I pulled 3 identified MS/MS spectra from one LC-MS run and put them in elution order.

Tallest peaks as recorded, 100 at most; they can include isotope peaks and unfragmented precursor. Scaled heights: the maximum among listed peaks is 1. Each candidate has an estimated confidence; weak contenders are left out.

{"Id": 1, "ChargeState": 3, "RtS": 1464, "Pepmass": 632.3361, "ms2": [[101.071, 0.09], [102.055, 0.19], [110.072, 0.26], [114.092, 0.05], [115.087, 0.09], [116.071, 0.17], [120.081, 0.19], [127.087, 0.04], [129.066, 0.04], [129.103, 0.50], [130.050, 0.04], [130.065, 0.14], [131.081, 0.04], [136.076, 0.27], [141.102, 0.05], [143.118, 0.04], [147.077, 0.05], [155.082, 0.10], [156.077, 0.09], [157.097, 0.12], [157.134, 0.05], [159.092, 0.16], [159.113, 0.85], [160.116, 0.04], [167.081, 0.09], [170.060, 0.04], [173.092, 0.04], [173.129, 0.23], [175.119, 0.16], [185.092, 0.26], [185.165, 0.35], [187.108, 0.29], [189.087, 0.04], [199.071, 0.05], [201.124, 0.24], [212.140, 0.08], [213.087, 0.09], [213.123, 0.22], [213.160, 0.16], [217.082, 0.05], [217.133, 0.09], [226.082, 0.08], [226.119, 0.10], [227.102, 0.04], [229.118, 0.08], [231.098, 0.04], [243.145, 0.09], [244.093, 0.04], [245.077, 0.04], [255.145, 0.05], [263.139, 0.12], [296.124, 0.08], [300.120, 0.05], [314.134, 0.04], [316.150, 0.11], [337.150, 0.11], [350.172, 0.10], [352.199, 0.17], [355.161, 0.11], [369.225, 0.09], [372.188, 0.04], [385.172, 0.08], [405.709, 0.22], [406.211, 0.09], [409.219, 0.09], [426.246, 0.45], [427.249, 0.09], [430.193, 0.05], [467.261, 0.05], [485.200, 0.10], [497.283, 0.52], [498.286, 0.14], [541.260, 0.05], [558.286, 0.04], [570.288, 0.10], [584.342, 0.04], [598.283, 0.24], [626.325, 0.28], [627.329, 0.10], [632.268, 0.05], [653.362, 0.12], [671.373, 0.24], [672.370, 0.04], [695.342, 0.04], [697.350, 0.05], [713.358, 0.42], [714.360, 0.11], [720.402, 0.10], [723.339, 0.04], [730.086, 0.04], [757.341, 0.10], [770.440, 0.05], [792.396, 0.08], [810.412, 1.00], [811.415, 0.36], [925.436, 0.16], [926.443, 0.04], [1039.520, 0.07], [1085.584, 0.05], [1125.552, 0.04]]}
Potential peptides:
  SVENKIVSLDPSEAGPPR (confidence 0.99)
Elemental formula: C81H135N23O29
Intensity explained: 70%
From protein: Signaling lymphocytic activation molecule (SLAMF1, Q13291)
Organism: Homo sapiens
Annotated peaks: y1 at 175.119, y3 at 369.225, y4 at 426.246, y5 at 497.283, y6 at 626.325, y7 at 713.358, y8 at 810.412, y8^2 at 405.709, y9 at 925.436, y11 at 1125.552, b2 at 187.108, b3 at 316.150, b4 at 430.193, b5 at 558.286, b6 at 671.373, b7 at 770.440, b10 at 1085.584, y2-NH3 at 255.145, y3-NH3 at 352.199, y4-NH3 at 409.219, y7-H2O at 695.342, y8-H2O at 792.396, b5-NH3 at 541.260, b6-H2O at 653.362, a2 at 159.113, int AG-CO at 101.071, int GP-CO at 127.087, int AG at 129.066, int GP at 155.082, int PS-CO at 157.097, int PS-H2O at 167.081, int SL-CO at 173.129, int PS at 185.092, int IV-CO at 185.165, int SE-CO at 189.087, int SE-H2O at 199.071, int SL at 201.124, int DP at 213.087, int IV at 213.160, int SE at 217.082, int EN-H2O at 226.082, int AGP at 226.119, int VE at 229.118, int NK at 243.145, int EN at 244.093, int PSE-H2O at 296.124, int DPS at 300.120, int PSE at 314.134, int EAGP at 355.161, int ENK at 372.188, int PSEA at 385.172, immonium E at 102.055, a2 M+1 at 160.116, y8^2 M+1 at 406.211, y4 M+1 at 427.249, y5 M+1 at 498.286, y6 M+1 at 627.329, y7 M+1 at 714.360, y8 M+1 at 811.415, y9 M+1 at 926.443

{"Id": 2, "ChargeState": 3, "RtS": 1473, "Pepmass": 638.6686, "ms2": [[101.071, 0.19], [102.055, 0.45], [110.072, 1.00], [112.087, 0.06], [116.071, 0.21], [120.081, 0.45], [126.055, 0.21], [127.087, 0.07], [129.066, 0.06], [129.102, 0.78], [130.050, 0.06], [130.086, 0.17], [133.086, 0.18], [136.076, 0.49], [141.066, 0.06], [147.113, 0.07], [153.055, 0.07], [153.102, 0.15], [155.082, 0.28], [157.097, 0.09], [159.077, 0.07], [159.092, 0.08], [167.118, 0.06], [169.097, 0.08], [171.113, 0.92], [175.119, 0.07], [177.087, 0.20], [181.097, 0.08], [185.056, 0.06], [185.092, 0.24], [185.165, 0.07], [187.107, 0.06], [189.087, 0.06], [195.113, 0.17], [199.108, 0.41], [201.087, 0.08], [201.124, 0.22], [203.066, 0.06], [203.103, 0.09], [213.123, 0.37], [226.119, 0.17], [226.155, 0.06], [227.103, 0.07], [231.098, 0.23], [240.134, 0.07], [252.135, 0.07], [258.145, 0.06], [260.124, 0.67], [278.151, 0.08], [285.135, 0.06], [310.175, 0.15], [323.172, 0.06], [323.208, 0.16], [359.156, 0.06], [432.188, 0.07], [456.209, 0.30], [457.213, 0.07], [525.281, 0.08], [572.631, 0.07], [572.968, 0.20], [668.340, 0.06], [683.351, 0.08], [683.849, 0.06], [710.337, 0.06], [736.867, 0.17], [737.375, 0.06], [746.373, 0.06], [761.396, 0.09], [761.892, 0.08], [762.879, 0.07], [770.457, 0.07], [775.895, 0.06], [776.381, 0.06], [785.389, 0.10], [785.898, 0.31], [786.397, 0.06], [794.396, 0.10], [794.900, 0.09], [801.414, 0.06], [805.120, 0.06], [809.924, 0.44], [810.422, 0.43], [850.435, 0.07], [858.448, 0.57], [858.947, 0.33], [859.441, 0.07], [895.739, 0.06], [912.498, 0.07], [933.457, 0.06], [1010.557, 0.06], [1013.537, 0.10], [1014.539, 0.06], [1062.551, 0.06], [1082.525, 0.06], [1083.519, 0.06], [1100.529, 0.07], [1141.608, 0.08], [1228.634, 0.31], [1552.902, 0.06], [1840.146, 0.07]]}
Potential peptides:
  TPPPGVHSQTLSRFFDK (confidence 0.99)
Elemental formula: C87H132N24O25
Intensity explained: 44%
Annotated peaks: y1 at 147.113, y7 at 912.498, y8 at 1013.537, y9 at 1141.608, y10 at 1228.634, y11^2 at 683.351, y13^2 at 761.396, y14^2 at 809.924, y15^2 at 858.448, y15^3 at 572.631, b2 at 199.108, y1-H2O at 129.102, y1-NH3 at 130.086, y14-NH3^2 at 801.414, b2-H2O at 181.097, b3-H2O at 278.151, a2 at 171.113, int PPG at 252.135, immonium Q at 101.071, immonium H at 110.072, immonium R-NH3 at 112.087, immonium F at 120.081, y11^2 M+1 at 683.849, y13^2 M+1 at 761.892, y14^2 M+1 at 810.422, y15^2 M+1 at 858.947, y8 M+1 at 1014.539

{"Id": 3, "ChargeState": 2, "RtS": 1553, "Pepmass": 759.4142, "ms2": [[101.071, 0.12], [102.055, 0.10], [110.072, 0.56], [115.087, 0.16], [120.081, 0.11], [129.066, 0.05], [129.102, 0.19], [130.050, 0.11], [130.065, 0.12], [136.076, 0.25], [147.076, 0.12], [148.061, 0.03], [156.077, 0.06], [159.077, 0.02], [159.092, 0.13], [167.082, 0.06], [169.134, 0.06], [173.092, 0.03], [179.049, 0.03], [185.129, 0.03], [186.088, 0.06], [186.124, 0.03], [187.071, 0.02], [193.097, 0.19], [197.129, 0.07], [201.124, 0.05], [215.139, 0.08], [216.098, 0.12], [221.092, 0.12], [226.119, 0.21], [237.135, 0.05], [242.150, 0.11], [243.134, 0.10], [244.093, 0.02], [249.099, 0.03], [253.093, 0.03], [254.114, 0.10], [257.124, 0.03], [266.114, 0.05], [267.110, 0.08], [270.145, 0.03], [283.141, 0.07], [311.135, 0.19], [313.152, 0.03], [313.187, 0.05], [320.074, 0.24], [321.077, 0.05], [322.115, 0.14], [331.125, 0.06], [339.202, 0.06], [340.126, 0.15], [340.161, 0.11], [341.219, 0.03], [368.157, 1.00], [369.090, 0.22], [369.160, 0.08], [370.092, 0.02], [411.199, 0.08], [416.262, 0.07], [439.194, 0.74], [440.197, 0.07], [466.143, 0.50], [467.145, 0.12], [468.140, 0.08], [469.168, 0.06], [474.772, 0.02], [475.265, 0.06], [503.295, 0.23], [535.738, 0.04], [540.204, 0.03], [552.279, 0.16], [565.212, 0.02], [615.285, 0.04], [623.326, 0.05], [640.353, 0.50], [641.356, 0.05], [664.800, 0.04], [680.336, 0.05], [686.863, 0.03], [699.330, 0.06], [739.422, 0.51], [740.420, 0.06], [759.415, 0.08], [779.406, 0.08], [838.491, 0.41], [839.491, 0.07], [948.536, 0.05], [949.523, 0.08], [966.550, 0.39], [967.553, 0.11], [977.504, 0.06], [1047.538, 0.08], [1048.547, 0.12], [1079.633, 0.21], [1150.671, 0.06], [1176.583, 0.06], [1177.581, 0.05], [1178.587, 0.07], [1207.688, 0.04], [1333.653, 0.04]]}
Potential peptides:
  [-17.0265]-QAAGGALQVVHSRQL (confidence 0.99)
Elemental formula: C65H108N22O20
Intensity explained: 59%
From protein: Solute carrier family 38 member 10 (SLC38A10, Q9HBR0)
Organism: Homo sapiens
Annotated peaks: y3 at 416.262, y4 at 503.295, y5 at 640.353, y6 at 739.422, y7 at 838.491, y8 at 966.550, y9 at 1079.633, y10 at 1150.671, y11 at 1207.688, b3 at 254.114, b4 at 311.135, b5 at 368.157, b6 at 439.194, b7 at 552.279, b8 at 680.336, b9 at 779.406, y2-H2O at 242.150, y2-NH3 at 243.134, y5-NH3 at 623.326, y8-H2O at 948.536, y8-NH3 at 949.523, y8-H2O^2 at 474.772, y8-NH3^2 at 475.265, a3 at 226.119, a4 at 283.141, a5 at 340.161, a6 at 411.199, prec^2 at 759.415, int AG at 129.066, int AL at 185.129, int AGG at 186.088, int VH at 237.135, int AAGG at 257.124, int ALQ at 313.187, int LQV at 341.219, immonium Q at 101.071, immonium H at 110.072, b5 M+1 at 369.160, b6 M+1 at 440.197, y5 M+1 at 641.356, y6 M+1 at 740.420, y7 M+1 at 839.491, y8 M+1 at 967.553

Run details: The origin of the sample is Homo sapiens. Sample conditions: strain: EBV-transformed B-lymphoblastoid cell line; material: cells; medium: RPMI with 10% fetal calf serum; extract: HLA-DQ bound peptides, anti-DQ affinity purification and acid elution; method: nano-LC C18, Q Exactive data-dependent acquisition, positive mode. The peptide ions were fragmented by HCD.